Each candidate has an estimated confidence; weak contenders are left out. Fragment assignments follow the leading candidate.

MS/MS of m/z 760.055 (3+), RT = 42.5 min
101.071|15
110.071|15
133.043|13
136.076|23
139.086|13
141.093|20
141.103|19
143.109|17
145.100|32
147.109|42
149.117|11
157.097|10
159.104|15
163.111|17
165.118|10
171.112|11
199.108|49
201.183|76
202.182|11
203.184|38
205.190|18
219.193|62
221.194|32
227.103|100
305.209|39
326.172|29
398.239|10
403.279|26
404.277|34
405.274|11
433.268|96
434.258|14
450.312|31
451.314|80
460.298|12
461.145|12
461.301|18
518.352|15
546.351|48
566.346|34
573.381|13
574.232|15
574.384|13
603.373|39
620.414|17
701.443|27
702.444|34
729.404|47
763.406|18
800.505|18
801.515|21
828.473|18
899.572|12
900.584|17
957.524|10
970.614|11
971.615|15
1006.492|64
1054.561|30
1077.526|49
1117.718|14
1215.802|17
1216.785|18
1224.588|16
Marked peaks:
y1	451.314
y2	566.346
y3	729.404
y4	828.473
y5	957.524
y6	1054.561
b1	433.268
b2	546.351
b3	603.373
b4	763.406
b6	1006.492
b7	1077.526
b8	1224.588
a1	405.274
a2	518.352
int PEV	326.172
int GC[Carbamidomethyl]QD	461.145
imm Q	101.071
imm C(cam)	133.043
imm Y	136.076
tag ion	305.209
Top hit: [iTRAQ8plex]-QLGC[Carbamidomethyl]QDAFPEVYDK[iTRAQ8plex] (near certain)
PTMs: an iTRAQ 8-plex tag on the N-terminus, carbamidomethylation on C4 and an iTRAQ 8-plex tag on K14
Elemental formula: C87[13C]14H156N24[15N]2O31S
Calculated monoisotopic mass: 2277.1561 Da
Matched intensity: 41%
Backbone bonds with an ion: 12 of 13
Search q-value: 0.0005
Likely also present: [iTRAQ8plex]-VGLQVVAVK[iTRAQ8plex] [z=2] - b2 461.301, b3 574.384, b4 702.444, b7 971.615, y8 1117.718

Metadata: Species: Capra hircus. Sample details: strain: Anhui white goat; material: ovary; itraq mix: prepubertal and pubertal ovaries. The protein sample was treated with trypsin for digestion. Which instrument? Q Exactive HF.